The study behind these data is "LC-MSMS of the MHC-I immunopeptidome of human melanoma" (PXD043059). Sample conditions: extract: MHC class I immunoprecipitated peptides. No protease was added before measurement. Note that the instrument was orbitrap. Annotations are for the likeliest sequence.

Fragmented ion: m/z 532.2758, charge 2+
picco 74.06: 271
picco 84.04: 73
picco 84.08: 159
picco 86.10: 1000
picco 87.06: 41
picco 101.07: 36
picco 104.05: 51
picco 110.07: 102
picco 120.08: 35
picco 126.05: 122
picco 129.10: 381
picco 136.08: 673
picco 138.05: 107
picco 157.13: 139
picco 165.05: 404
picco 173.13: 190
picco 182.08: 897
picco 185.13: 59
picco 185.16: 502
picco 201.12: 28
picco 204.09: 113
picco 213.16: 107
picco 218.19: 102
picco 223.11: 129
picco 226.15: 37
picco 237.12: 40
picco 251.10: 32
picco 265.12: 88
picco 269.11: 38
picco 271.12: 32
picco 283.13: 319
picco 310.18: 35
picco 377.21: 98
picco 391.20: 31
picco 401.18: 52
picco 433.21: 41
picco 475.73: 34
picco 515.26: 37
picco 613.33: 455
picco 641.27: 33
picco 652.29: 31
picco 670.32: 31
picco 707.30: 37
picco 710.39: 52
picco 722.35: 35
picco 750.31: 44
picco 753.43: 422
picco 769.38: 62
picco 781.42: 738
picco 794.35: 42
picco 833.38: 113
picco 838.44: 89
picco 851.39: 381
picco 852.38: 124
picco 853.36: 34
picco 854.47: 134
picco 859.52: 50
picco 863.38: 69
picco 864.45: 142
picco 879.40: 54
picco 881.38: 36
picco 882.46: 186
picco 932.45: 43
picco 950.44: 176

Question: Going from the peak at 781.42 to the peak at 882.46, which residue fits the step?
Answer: Difference 101.04, in line with threonine (T) (residue mass 101.05).

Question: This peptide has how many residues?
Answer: The peptide is 9 residues long.

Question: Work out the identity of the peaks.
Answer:
  182.08 y1+
  283.13 y2+
  722.35 y6+
  851.39 y7+
  475.73 y8++
  213.16 b2+
  613.33 b5+
  710.39 b6+
  781.42 b7+
  882.46 b8+
  265.12 y2-H2O+
  433.21 y4-H2O+
  833.38 y7-H2O+
  932.45 y8-H2O+
  864.45 b8-H2O+
  185.16 a2+
  753.43 a7+
  854.47 a8+
  401.18 int(ERD)
  74.06 immonium T
  84.04 immonium E-H2O
  86.10 immonium L/I
  136.08 immonium Y

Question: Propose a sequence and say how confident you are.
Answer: LVERDPATY
How sure: very high

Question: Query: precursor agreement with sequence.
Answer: We calculate m/z 532.2746, so the error is +2.3 ppm.